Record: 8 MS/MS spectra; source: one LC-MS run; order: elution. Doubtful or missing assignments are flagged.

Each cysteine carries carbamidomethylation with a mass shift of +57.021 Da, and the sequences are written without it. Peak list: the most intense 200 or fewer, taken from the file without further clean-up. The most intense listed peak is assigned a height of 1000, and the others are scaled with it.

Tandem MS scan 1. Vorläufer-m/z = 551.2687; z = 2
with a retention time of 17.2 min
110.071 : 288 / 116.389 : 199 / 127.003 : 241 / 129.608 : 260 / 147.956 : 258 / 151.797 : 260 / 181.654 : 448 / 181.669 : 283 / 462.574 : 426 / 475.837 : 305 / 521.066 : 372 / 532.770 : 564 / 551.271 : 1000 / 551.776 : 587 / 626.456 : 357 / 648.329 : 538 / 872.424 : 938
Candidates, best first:
#1 TQSHSGSLER	60%
#2 other	40%
Assigned peaks: [(110.071, "H immonium"), (551.271, "precursor(2+)"), (551.776, "precursor(2+)+i"), (648.329, "y6"), (872.424, "y8")]

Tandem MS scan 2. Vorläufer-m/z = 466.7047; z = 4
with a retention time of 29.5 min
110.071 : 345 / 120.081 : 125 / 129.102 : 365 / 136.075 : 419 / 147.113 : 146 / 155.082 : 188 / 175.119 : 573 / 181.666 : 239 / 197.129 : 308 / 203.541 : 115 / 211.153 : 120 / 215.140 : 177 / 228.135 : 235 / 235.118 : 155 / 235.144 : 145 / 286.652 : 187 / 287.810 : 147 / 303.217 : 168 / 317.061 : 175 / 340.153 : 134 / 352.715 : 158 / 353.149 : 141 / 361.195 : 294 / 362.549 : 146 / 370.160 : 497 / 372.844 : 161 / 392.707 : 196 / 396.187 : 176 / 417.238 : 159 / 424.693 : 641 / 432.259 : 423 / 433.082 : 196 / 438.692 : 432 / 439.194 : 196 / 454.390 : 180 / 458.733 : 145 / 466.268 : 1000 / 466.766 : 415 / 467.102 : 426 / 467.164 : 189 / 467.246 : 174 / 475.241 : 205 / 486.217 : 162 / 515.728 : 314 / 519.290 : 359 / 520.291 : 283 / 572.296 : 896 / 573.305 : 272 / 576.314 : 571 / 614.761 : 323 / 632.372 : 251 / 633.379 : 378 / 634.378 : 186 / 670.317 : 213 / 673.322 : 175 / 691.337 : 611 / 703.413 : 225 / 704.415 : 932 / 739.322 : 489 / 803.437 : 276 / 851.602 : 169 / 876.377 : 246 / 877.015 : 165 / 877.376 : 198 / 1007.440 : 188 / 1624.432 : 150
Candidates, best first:
#1 GGHTRDDHPGM(+15.99)DPNWR	90%
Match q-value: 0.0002
Assigned peaks: [(110.071, "H immonium"), (175.119, "y1"), (286.652, "y4(2+)"), (361.195, "y2"), (370.160, "b7(2+)"), (438.692, "b8(2+)"), (439.194, "b8(2+)+i"), (475.241, "y3"), (515.728, "b10(2+)"), (572.296, "y4"), (739.322, "b7"), (876.377, "b8"), (877.376, "b8+i")]
Probable second peptide in the scan: AGVALTDRK [z=2] - y1 147.113, b3 228.135, y2 303.217, y4 519.290, y5 632.372, y6 703.413

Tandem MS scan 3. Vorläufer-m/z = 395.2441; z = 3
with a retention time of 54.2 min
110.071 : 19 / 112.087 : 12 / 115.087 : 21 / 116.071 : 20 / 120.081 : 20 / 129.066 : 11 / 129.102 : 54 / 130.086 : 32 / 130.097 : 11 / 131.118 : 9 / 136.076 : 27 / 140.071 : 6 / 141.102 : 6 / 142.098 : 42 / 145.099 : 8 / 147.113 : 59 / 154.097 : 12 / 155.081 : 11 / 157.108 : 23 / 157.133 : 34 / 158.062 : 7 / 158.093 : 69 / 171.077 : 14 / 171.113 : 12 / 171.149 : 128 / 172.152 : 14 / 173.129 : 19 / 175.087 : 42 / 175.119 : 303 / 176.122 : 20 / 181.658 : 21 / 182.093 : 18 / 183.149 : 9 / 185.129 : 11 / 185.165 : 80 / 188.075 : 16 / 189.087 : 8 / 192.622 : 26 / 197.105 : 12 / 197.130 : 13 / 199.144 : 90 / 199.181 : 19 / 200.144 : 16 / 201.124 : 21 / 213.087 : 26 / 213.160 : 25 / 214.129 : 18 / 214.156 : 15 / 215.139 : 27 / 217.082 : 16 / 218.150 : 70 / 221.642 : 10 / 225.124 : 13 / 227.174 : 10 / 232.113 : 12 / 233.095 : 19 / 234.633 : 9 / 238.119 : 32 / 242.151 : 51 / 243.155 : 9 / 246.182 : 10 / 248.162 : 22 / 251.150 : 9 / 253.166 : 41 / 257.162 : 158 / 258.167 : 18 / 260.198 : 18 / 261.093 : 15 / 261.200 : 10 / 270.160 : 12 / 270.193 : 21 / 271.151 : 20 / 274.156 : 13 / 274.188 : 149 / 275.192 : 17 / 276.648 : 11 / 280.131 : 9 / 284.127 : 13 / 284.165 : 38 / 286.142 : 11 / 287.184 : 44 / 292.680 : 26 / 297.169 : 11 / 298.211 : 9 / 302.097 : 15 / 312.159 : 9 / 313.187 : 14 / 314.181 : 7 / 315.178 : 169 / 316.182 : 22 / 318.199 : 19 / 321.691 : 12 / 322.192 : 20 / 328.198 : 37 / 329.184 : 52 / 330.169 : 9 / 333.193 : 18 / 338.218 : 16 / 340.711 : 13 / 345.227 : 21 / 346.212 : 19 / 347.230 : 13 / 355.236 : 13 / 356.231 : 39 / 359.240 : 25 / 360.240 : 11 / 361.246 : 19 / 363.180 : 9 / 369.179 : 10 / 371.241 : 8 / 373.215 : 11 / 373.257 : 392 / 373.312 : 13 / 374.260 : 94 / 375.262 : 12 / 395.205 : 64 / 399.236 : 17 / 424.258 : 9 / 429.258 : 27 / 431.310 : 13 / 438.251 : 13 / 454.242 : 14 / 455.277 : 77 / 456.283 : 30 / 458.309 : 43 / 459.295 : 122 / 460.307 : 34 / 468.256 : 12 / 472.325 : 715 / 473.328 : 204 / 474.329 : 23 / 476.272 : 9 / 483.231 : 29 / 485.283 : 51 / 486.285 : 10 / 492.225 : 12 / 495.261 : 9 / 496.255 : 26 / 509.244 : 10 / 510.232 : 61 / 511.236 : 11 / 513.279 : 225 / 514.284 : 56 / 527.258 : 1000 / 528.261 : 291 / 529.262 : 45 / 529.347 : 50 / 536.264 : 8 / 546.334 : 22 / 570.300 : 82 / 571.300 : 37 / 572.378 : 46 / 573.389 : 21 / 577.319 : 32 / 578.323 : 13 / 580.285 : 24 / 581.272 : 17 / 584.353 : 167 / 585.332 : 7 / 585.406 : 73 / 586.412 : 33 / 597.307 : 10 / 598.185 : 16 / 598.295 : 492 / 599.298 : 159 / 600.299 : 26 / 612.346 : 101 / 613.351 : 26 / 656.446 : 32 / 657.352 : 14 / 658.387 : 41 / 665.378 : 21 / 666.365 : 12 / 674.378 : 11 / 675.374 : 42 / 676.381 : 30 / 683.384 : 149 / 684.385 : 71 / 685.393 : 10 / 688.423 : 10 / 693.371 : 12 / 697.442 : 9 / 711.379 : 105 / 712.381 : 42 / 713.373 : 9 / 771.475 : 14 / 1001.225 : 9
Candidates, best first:
#1 LRENVLLQAK	90%
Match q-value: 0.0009
Assigned peaks: [(112.087, "R-17 immonium"), (129.102, "y1-18"), (130.086, "y1-17"), (147.113, "y1"), (201.124, "y2-17"), (218.150, "y2"), (253.166, "b2-17"), (270.193, "b2"), (328.198, "y3-18"), (329.184, "y3-17"), (346.212, "y3"), (371.241, "a3"), (399.236, "b3"), (459.295, "y4"), (485.283, "a4"), (486.285, "a4+i"), (496.255, "b4-17"), (513.279, "b4"), (514.284, "b4+i"), (572.378, "y5"), (584.353, "a5"), (612.346, "b5"), (613.351, "b5+i")]

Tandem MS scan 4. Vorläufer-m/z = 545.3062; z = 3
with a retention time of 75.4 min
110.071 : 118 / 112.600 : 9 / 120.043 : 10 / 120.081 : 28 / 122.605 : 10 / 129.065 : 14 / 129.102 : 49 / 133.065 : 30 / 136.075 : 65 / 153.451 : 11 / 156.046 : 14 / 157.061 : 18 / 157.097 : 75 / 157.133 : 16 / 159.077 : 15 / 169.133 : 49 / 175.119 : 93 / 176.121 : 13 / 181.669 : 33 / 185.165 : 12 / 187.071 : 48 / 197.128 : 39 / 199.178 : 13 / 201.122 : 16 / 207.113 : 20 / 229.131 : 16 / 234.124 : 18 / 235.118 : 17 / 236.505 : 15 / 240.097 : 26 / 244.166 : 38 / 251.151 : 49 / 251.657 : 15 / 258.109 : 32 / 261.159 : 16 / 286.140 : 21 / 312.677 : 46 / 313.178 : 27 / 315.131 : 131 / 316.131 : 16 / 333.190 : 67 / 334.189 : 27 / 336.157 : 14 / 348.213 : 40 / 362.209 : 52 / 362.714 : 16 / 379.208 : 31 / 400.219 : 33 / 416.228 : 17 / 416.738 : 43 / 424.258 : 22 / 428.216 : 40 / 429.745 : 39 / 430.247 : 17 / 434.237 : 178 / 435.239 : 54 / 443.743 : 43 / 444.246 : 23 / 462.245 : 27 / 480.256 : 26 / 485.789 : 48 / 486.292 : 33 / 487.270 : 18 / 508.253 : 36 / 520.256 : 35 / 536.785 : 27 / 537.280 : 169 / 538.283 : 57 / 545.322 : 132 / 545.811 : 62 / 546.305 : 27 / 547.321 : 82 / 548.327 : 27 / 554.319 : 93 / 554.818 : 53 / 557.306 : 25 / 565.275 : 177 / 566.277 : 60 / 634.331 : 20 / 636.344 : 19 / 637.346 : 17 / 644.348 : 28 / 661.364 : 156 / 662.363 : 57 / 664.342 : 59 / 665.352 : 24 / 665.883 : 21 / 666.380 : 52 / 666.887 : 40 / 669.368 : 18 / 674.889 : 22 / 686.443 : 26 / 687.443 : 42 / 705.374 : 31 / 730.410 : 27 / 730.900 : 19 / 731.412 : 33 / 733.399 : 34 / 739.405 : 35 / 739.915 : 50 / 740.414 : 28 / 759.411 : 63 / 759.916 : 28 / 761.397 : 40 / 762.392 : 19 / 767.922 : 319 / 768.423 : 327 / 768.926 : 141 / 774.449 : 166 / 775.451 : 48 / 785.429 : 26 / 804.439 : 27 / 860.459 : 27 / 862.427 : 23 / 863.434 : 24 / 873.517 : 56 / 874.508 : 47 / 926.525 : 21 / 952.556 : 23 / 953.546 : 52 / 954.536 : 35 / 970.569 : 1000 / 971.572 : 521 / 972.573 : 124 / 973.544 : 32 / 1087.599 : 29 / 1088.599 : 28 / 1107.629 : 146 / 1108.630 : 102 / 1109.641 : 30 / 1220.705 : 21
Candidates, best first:
#1 VGEQLHPVLNLTSAR	99%
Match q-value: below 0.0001
Assigned peaks: [(110.071, "H immonium"), (129.102, "a2"), (157.097, "b2"), (159.077, "internal-SA"), (169.133, "internal-PV-28"), (175.119, "y1"), (176.121, "y1+i"), (187.071, "internal-GE"), (197.128, "internal-PV"), (229.131, "y2-17"), (235.118, "internal-HP"), (240.097, "internal-EQ-18"), (251.151, "internal-LH"), (258.109, "internal-EQ"), (286.140, "b3"), (315.131, "internal-GEQ"), (316.131, "internal-GEQ+i"), (333.190, "y3"), (334.189, "internal-HPV"), (379.208, "internal-QLH"), (416.228, "y4-18"), (424.258, "internal-PVLN"), (428.216, "internal-GEQL"), (434.237, "y4"), (435.239, "y4+i"), (485.789, "y9(2+)"), (486.292, "y9(2+)+i"), (508.253, "internal-EQLH"), (547.321, "y5"), (548.327, "y5+i"), (554.319, "y10(2+)"), (554.818, "y10(2+)+i"), (636.344, "a6"), (661.364, "y6"), (662.363, "y6+i"), (664.342, "b6"), (665.352, "b6+i"), (665.883, "y12-18(2+)"), (666.380, "y12-17(2+)"), (666.887, "y12-17(2+)+i"), (674.889, "y12(2+)"), (730.900, "y13-17(2+)"), (733.399, "a7"), (739.405, "y13(2+)"), (759.411, "y14-17(2+)"), (759.916, "y14-17(2+)+i"), (761.397, "b7"), (767.922, "y14(2+)"), (768.423, "y14(2+)+i"), (768.926, "y14(2+)+2i"), (774.449, "y7"), (775.451, "y7+i"), (860.459, "b8"), (873.517, "y8"), (952.556, "y9-18"), (953.546, "y9-17"), (970.569, "y9"), (971.572, "y9+i"), (972.573, "y9+2i"), (973.544, "b9"), (1087.599, "b10"), (1088.599, "b10+i"), (1107.629, "y10"), (1108.630, "y10+i"), (1109.641, "y10+2i"), (1220.705, "y11")]

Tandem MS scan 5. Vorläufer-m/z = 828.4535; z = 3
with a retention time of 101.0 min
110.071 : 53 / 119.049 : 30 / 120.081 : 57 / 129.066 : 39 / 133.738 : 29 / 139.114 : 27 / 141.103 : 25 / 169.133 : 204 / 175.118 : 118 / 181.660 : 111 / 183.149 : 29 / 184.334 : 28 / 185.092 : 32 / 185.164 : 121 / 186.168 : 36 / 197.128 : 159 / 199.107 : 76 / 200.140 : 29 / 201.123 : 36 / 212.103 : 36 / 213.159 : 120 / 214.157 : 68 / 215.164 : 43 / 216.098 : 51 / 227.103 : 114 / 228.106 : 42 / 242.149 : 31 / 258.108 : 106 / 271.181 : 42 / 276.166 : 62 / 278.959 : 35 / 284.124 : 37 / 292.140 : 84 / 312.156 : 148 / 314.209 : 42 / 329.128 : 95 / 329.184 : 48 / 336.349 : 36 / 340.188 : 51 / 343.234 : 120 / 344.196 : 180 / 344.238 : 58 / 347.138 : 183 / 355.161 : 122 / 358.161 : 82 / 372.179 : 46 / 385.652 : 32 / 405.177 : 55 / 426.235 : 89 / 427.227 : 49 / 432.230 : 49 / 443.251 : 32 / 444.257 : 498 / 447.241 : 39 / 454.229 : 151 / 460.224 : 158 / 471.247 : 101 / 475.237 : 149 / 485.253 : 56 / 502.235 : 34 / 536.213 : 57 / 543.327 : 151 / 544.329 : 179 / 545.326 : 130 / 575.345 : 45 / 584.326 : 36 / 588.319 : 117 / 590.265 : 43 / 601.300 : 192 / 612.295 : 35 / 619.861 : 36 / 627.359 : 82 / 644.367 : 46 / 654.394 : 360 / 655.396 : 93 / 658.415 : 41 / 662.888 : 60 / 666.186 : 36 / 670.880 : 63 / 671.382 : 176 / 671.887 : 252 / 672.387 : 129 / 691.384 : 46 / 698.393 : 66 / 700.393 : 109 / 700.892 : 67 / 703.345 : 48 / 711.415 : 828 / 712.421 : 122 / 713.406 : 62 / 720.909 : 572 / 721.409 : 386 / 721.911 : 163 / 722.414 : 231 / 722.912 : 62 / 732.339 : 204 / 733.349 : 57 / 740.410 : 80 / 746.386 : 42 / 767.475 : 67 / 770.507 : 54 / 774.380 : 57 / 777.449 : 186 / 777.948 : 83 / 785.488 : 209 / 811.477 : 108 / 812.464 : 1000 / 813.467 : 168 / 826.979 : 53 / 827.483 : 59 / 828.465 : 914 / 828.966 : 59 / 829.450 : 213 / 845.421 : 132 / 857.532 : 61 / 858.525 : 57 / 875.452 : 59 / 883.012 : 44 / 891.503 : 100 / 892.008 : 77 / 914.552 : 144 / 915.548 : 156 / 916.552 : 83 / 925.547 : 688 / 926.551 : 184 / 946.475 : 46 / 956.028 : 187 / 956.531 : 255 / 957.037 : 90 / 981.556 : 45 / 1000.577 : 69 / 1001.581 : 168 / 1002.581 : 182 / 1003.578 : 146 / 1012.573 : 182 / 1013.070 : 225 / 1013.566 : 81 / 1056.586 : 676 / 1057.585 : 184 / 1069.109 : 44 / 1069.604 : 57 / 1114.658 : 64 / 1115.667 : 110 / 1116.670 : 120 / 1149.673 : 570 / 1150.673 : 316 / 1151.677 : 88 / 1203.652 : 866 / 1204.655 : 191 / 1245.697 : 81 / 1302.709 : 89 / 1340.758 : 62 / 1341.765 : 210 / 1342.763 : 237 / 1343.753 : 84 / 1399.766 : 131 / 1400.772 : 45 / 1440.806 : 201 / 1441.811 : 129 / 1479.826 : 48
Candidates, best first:
#1 MSQIIEEVLPGHPAGILAGPNIAR	90%
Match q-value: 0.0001
Assigned peaks: [(110.071, "H immonium"), (175.118, "y1"), (329.128, "b3-18"), (347.138, "b3"), (432.230, "a4"), (460.224, "b4"), (575.345, "y12(2+)"), (627.359, "y6"), (698.393, "y7"), (720.909, "y15(2+)"), (721.409, "y15(2+)+i"), (721.911, "y15(2+)+2i"), (722.414, "y15(2+)+3i"), (777.449, "y16(2+)"), (777.948, "y16(2+)+i"), (811.477, "y8"), (891.503, "y18(2+)"), (892.008, "y18(2+)+i"), (956.028, "y19(2+)"), (956.531, "y19(2+)+i"), (957.037, "y19(2+)+2i"), (1012.573, "y20(2+)"), (1013.070, "y20(2+)+i"), (1013.566, "y20(2+)+2i"), (1069.109, "y21(2+)"), (1069.604, "y21(2+)+i"), (1149.673, "y12"), (1150.673, "y12+i"), (1151.677, "y12+2i"), (1440.806, "y15"), (1441.811, "y15+i")]
Probable second peptide in the scan: AADPVFMLTGPIPATR [z=2] - b3 258.108, y2 276.166, b4 355.161, y4 444.257, b5 454.229, b6 601.300, y6 654.394, y7 711.415, b7 732.339, y8 812.464, b8 845.421, y9 925.547, b9 946.475, y10 1056.586, y11 1203.652

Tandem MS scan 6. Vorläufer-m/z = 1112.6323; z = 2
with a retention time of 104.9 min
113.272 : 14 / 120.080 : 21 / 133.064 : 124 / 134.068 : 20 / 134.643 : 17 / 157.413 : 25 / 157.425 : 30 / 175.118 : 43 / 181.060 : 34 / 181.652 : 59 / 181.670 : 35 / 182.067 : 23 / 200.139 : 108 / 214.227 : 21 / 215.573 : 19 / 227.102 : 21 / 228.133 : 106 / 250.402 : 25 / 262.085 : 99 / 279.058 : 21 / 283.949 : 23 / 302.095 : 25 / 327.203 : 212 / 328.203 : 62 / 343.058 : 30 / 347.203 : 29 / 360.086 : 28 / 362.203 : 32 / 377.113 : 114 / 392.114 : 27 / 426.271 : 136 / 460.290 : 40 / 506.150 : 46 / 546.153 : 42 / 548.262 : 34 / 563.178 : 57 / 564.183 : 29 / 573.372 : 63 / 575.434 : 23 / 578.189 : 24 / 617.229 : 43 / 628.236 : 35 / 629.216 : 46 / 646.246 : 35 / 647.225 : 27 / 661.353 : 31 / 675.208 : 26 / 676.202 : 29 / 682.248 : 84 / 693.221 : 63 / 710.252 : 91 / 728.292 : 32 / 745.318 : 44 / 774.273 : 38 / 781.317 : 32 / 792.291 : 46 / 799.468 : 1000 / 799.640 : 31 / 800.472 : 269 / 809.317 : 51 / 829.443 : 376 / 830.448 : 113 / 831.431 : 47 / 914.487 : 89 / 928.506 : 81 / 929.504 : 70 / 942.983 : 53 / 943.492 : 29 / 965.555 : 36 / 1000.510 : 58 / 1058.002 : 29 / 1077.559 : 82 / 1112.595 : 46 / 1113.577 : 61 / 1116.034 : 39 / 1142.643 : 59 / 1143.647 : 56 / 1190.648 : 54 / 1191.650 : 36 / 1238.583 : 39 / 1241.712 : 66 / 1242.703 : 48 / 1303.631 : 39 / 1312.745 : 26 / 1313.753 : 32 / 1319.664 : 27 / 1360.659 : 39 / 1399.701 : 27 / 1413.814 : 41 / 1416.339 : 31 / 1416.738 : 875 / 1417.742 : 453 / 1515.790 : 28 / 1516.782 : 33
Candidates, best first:
#1 NIVVIGSGATAVTLVPALADSGAK	99%
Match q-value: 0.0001
Assigned peaks: [(200.139, "a2"), (228.133, "b2"), (327.203, "b3"), (328.203, "b3+i"), (362.203, "y4"), (426.271, "b4"), (548.262, "y6"), (661.353, "y7"), (829.443, "y9"), (830.448, "y9+i"), (928.506, "y10"), (929.504, "y10+i"), (965.555, "b11-18"), (1142.643, "y12"), (1143.647, "y12+i"), (1241.712, "y13"), (1312.745, "y14"), (1313.753, "y14+i"), (1413.814, "y15")]
Probable second peptide in the scan: NM(+15.99)DEGFVPELYDPEILTAR [z=2] - y1 175.118, b2 262.085, y3 347.203, b3 377.113, y4 460.290, b5 563.178, y5 573.372, y7 799.468, b7 809.317, y9 1077.559, y10 1190.648, y12 1416.738

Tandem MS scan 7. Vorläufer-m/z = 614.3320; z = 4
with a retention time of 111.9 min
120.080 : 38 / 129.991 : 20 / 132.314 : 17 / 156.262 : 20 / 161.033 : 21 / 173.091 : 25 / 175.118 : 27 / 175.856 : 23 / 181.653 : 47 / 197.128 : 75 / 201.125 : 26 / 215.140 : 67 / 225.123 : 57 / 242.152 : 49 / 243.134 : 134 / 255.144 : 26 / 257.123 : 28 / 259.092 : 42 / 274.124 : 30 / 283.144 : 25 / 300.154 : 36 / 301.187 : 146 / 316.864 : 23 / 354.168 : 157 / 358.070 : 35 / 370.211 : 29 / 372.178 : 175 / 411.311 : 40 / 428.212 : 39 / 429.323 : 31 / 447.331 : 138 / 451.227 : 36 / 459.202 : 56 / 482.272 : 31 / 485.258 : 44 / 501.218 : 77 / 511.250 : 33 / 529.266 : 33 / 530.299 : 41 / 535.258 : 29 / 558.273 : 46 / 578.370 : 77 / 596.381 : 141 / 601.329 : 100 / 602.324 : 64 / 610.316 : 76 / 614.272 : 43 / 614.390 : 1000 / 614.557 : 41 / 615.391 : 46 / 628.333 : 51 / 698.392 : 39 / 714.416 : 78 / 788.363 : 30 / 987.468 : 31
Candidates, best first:
#1 ADIQTVCLGQAASAAAVLLAAGTPGK	90%
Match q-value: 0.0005
Assigned peaks: [(242.152, "internal-AAV"), (257.123, "internal-GQA"), (300.154, "b3"), (301.187, "y3"), (370.211, "internal-LGQA"), (428.212, "b4"), (459.202, "internal-CLGQ"), (511.250, "b5-18"), (529.266, "b5"), (530.299, "y6"), (601.329, "y7"), (610.316, "b6-18"), (628.333, "b6"), (714.416, "y8"), (788.363, "b7")]

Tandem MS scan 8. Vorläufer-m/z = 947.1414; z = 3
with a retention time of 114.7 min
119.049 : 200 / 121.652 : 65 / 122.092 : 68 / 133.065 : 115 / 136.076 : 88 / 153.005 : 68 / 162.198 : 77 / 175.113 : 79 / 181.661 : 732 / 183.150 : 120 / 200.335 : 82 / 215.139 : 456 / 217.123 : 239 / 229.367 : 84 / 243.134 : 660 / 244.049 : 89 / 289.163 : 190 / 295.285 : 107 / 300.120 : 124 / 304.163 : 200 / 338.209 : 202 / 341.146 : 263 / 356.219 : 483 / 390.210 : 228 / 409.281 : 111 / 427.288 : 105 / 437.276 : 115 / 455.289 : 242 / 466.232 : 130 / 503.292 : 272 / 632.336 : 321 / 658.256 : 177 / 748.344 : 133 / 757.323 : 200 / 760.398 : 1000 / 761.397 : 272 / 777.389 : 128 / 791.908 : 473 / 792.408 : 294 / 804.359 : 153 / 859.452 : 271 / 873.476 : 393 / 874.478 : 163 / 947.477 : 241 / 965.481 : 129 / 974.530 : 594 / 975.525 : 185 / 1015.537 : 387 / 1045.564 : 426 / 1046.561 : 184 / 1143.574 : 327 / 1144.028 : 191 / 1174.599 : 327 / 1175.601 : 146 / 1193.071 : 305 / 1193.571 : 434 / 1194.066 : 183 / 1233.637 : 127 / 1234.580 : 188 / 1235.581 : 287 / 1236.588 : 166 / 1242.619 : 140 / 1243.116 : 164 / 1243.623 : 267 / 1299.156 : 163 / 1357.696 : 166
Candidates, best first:
#1 ELLVVDGANHYPEDIEATIQEITGGR	90%
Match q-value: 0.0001
Assigned peaks: [(136.076, "Y immonium"), (215.139, "a2"), (243.134, "b2"), (289.163, "y3"), (338.209, "b3-18"), (356.219, "b3"), (390.210, "y4"), (437.276, "b4-18"), (455.289, "b4"), (503.292, "y5"), (632.336, "y6"), (760.398, "y7"), (761.397, "y7+i"), (873.476, "y8"), (874.478, "y8+i"), (974.530, "y9"), (975.525, "y9+i"), (1045.564, "y10"), (1046.561, "y10+i"), (1174.599, "y11"), (1175.601, "y11+i"), (1193.071, "y22(2+)"), (1193.571, "y22(2+)+i"), (1194.066, "y22(2+)+2i"), (1242.619, "y23(2+)"), (1243.116, "y23(2+)+i"), (1243.623, "y23(2+)+2i"), (1299.156, "y24(2+)")]

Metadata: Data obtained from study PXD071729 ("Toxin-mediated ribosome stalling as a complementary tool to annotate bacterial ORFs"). Species of origin: Mycobacterium tuberculosis H37Rv. Peptides were produced with trypsin as the protease. The mass spectrometer was Orbitrap Eclipse.